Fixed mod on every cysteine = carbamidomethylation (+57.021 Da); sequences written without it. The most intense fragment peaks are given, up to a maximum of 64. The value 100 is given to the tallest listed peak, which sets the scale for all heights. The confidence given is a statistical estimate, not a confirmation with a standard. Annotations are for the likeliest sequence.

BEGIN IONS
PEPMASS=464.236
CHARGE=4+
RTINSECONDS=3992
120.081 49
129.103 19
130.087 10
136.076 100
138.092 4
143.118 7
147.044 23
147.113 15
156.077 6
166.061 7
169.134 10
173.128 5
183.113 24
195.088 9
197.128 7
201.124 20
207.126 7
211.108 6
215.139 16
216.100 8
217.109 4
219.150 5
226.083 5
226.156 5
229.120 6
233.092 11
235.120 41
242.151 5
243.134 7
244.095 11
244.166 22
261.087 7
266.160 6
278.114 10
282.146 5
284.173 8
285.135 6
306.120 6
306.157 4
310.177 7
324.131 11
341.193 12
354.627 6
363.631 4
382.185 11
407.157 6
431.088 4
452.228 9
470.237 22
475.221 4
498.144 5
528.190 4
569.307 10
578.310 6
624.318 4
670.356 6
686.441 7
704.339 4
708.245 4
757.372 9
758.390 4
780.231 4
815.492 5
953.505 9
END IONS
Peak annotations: 147.11 = y1, 284.17 = y2, 341.19 = y3, 470.24 = y4, 569.31 = y5, 670.36 = y6, 953.51 = y9, 278.11 = b2, 407.16 = b3, 129.10 = y1-H2O, 130.09 = y1-NH3, 266.16 = y2-H2O, 452.23 = y4-H2O, 261.09 = b2-NH3, 169.13 = int. PV-CO, 173.13 = int. TV-CO, 183.11 = int. TV-H2O, 195.09 = int. GH, 197.13 = int. PV, 201.12 = int. TV, 207.13 = int. PH-CO, 211.11 = int. VE-H2O, 215.14 = int. EI-CO, 216.10 = int. NE-CO, 226.08 = int. NE-H2O, 229.12 = int. VE, 235.12 = int. PH, 243.13 = int. EI, 244.10 = int. NE, 285.14 = int. HF, 306.12 = int. EGH-H2O, 324.13 = int. EGH, 382.19 = int. PHF, 578.31 = int. PHFPV, 120.08 = immonium F, 136.08 = immonium Y
Peptide: YNEIPHFPVSTVEGHK (prob. 99%)
Modifications: none | Bonds covered: 9 of 15 | Observed mass: 1852.915 Da | Order taken from the database: Y1-N2, I4-F7, P8-S10

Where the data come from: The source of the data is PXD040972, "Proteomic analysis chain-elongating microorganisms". The sample: organism: Clostridium kluyveri-dominated enrichment culture; material: cell pellet; medium: mineral medium. Proteolytic enzyme: trypsin. Precursors were fragmented using HCD; instrument: Q Exactive.